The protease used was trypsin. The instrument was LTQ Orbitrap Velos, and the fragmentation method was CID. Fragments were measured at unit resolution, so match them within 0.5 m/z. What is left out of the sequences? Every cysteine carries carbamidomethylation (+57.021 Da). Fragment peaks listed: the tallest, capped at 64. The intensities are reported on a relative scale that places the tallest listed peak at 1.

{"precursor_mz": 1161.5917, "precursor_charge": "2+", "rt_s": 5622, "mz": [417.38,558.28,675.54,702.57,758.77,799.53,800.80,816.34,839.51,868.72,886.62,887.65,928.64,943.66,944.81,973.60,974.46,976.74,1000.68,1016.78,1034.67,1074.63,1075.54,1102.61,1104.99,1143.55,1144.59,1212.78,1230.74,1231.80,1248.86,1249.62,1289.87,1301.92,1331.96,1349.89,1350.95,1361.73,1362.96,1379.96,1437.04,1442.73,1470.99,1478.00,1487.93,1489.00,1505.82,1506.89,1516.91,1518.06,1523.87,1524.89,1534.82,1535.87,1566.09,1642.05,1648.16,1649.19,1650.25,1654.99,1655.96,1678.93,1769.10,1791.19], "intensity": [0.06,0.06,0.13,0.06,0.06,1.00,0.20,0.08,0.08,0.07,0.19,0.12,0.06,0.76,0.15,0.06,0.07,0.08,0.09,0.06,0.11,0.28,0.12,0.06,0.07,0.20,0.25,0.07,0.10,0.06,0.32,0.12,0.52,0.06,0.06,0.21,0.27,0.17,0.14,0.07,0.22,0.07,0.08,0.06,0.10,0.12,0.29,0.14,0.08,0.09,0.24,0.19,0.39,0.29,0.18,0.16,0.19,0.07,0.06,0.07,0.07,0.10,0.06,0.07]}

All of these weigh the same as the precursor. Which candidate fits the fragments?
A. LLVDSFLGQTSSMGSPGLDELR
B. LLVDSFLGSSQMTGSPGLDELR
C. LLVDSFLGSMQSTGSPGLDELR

Best fit: A
Count the b and y ions that match: 18 for A, 14 for B and 14 for C.

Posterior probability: 99%
Fragment annotation:
417.38 → y3
675.54 → b6
702.57 → y6
799.53 → y7
868.72 → y8-18
886.62 → y8
887.65 → y8 M+1
943.66 → y9
944.81 → y9 M+1
973.60 → b9
1074.63 → y10 or b10
1144.59 → y11-17 or b11-17
1230.74 → b12-18 or y12-18
1248.86 → y12 or b12
1331.96 → y13-18
1349.89 → y13
1361.73 → b13-18
1379.96 → b13
1437.04 → b14
1478.00 → y14
1505.82 → b15-18
1516.91 → y15-18
1523.87 → b15
1524.89 → b15 M+1
1534.82 → y15
1535.87 → y15 M+1
1648.16 → y16
1649.19 → y16 M+1
1791.19 → b18